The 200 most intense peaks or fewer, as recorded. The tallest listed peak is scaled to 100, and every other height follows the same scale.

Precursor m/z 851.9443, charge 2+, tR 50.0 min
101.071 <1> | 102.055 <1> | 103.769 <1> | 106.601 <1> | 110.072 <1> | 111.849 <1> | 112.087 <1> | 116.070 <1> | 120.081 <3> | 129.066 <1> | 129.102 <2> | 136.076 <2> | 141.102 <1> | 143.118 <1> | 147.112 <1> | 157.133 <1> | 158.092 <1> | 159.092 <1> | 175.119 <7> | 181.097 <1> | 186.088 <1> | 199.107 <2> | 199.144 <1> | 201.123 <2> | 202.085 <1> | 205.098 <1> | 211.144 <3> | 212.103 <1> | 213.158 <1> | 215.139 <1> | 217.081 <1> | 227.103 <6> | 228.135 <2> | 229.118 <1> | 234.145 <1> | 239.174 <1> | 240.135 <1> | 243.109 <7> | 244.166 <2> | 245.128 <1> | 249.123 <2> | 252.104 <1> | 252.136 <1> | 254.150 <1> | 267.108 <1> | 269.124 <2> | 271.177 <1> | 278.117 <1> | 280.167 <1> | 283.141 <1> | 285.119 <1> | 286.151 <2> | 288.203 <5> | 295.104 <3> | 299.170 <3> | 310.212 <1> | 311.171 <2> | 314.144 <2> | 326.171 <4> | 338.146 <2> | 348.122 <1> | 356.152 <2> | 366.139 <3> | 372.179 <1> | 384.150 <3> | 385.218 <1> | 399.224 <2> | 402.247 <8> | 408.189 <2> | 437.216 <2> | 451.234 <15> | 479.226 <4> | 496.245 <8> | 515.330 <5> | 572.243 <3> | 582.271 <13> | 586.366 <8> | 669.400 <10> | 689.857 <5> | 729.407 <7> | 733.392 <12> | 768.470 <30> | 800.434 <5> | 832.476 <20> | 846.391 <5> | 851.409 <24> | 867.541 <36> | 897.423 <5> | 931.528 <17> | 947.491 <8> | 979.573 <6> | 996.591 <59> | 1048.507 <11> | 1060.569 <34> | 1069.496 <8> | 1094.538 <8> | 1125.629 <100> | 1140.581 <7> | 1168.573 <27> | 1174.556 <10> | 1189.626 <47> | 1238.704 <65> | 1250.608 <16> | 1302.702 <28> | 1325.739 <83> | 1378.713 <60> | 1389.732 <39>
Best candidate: AGNASLEEVVM(+15.99)AINLR
Estimated probability: 99%
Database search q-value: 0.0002; From protein: 2-isopropylmalate synthase (PPAR00522_LOCUS18002, A0A7S0VD69); Location: 298-313; Residues the ladder does not order: A1-G2
Interpreted peaks: 101.071 (a2) | 102.055 (E immonium) | 112.087 (R-NH3 immonium) | 129.066 (b2) | 158.092 (y1-NH3) | 175.119 (y1) | 243.109 (b3) | 271.177 (y2-NH3) | 286.151 (a4) | 288.203 (y2) | 299.170 (int. AIN) | 314.144 (b4) | 372.179 (int. LEE) | 384.150 (b5-NH3) | 385.218 (y3-NH3) | 402.247 (y3) | 496.245 (b6-H2O) | 515.330 (y4) | 586.366 (y5) | 669.400 (y6-CH4SO) | 733.392 (y6) | 768.470 (y7-CH4SO) | 832.476 (y7) | 867.541 (y8-CH4SO) | 931.528 (y8) | 1060.569 (y9) | 1125.629 (y10-CH4SO) | 1189.626 (y10) | 1238.704 (y11-CH4SO) | 1302.702 (y11) | 1325.739 (y12-CH4SO) | 1389.732 (y12)

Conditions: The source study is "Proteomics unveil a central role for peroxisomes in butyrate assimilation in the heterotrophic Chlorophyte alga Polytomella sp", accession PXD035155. Derived from Polytomella sp. SAG 198.80. Experimental condition: strain: SAG 198.80; material: cells; medium: HBP medium with butyrate (1 gC/L); time: exponential growth phase. The peptides come from proteins digested with trypsin. Note that the instrument was Q Exactive HF.